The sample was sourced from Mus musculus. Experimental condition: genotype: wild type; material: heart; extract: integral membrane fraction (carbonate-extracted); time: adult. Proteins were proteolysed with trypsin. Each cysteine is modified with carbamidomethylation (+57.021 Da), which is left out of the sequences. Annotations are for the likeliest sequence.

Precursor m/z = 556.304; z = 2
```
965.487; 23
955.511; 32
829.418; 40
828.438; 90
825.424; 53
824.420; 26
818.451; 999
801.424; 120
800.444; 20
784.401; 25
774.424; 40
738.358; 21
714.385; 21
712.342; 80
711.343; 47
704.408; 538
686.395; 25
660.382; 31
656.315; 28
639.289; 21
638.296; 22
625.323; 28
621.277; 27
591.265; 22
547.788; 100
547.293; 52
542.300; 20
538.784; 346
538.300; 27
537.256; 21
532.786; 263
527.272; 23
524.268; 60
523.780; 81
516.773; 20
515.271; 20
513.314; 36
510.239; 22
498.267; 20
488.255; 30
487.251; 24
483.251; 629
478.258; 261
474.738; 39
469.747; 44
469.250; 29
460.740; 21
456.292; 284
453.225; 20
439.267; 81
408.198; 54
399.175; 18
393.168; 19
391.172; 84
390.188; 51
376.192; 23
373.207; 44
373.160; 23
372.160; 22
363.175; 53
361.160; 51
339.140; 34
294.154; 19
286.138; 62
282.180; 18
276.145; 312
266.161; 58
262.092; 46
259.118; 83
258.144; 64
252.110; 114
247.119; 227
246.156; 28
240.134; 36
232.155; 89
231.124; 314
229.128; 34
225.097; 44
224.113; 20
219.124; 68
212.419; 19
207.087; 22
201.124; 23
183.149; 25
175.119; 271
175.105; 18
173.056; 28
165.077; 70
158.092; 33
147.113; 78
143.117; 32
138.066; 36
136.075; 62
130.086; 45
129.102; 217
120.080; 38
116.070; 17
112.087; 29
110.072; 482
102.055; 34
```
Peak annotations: y1 (175.119) | y2 (246.156) | y4 (456.292) | y6 (704.408) | y7 (818.451) | y8 (955.511) | y8^2 (478.258) | b2 (294.154) | b3 (408.198) | b5 (656.315) | b8^2 (469.250) | y1-NH3 (158.092) | y2-NH3 (229.128) | y4-NH3 (439.267) | y6-H2O (686.395) | y7-H2O (800.444) | y7-NH3 (801.424) | y8-NH3^2 (469.747) | b2-H2O (276.145) | b3-H2O (390.188) | b3-NH3 (391.172) | b4-H2O (537.256) | b5-NH3 (639.289) | a1 (129.102) | a2 (266.161) | precursor-H2O^2 (547.293) | precursor-NH3^2 (547.788) | int HN-CO (224.113) | int HN (252.110) | int PLA (282.180) | int HNF (399.175) | H immonium (110.072) | R-NH3 immonium (112.087) | F immonium (120.080)
Best match: K(fo)HNFTPLAR (55%); (fo)-KHNFTPLAR (35%)
Same sequence; the site is what is uncertain.
From protein: 3-ketoacyl-CoA thiolase, mitochondrial (Acaa2, Q8BWT1)
Observed mass: 1110.593 Da